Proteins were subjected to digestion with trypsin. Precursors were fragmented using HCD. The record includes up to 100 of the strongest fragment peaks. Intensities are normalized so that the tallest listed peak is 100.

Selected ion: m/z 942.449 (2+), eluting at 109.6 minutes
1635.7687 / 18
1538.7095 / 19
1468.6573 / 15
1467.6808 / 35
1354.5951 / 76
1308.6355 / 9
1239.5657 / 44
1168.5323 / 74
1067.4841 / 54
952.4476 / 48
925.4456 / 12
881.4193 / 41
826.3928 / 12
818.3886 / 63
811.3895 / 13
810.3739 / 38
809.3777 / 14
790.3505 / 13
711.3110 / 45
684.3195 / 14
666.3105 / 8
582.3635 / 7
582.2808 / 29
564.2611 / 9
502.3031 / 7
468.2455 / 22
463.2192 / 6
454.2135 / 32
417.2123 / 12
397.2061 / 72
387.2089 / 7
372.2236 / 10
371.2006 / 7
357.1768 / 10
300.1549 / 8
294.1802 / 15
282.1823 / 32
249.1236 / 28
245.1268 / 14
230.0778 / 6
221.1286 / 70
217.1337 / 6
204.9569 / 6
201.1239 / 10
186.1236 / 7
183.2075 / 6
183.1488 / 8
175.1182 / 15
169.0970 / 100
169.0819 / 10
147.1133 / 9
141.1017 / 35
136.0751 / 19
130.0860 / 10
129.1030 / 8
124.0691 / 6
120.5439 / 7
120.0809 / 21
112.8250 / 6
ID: TFPALDATDAAVEQC(cam)FK (99%)
Modified residues: carbamidomethylation on C15; Calculated mass: 1882.8771 Da; Bond coverage: 14 of 16; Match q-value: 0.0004; Neutral mass: 1882.883 Da; Termini: one end was not made by the enzyme; Residues the ladder does not order: T1-F2, E13-Q14
Ion assignments: 147.1133: y1; 294.1802: y2; 454.2135: y3; 711.3110: y5; 810.3739: y6; 881.4193: y7; 952.4476: y8; 1067.4841: y9; 1168.5323: y10; 1239.5657: y11; 1354.5951: y12; 1467.6808: y13; 1538.7095: y14; 1635.7687: y15; 818.3886: y15++; 249.1236: b2; 417.2123: b4; 129.1030: y1-H2O; 130.0860: y1-NH3; 564.2611: y4-H2O; 809.3777: y15-H2O++; 221.1286: a2; 141.1017: int PA-CO; 169.0970: int PA; 217.1337: int FP-CO; 245.1268: int FP; 282.1823: int PAL; 300.1549: int ALD; 357.1768: int VEQ; 397.2061: int PALD; 468.2455: int PALDA; 120.0809: imm F